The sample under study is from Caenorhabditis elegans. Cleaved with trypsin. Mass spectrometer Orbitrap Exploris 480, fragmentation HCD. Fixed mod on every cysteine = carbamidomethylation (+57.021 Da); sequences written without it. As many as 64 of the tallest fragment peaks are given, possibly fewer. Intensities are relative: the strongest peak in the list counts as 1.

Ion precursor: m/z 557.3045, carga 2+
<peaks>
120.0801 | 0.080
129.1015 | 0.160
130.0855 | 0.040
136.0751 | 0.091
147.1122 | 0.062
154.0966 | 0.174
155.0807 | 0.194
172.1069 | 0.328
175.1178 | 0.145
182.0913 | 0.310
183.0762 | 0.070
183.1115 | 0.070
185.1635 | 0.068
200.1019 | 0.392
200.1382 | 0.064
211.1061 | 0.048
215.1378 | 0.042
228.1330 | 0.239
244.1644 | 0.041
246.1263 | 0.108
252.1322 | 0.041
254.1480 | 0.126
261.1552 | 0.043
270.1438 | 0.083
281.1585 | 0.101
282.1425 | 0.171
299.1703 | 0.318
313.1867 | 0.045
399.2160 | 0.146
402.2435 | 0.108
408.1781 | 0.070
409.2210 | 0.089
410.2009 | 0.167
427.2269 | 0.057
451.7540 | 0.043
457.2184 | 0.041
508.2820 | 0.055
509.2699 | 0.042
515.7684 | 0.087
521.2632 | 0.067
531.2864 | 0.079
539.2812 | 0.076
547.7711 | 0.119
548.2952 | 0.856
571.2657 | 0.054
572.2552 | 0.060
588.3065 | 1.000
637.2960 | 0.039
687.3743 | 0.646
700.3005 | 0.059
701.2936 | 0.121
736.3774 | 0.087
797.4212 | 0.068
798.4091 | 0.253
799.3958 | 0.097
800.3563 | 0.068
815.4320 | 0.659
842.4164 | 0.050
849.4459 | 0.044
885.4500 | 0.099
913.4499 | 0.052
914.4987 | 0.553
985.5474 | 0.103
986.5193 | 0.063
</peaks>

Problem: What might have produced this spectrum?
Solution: QAVQVGENIR
Assignment confidence: firm

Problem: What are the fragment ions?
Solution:
- a2, 172.1069
- y1, 175.1178
- b2-18, 182.0913
- b2-17, 183.0762
- b2, 200.1019
- int(VQ-28), 200.1382
- int(VQ), 228.1330
- b3-18, 281.1585
- b3-17, 282.1425
- b3, 299.1703
- y7-18^2, 399.2160
- y3, 402.2435
- b4-18, 409.2210
- b4-17, 410.2009
- b4, 427.2269
- b5-18, 508.2820
- b5-17, 509.2699
- y4, 531.2864
- precursor-18^2, 548.2952
- y5, 588.3065
- y6, 687.3743
- y7-18, 797.4212
- y7-17, 798.4091
- y7, 815.4320
- y8, 914.4987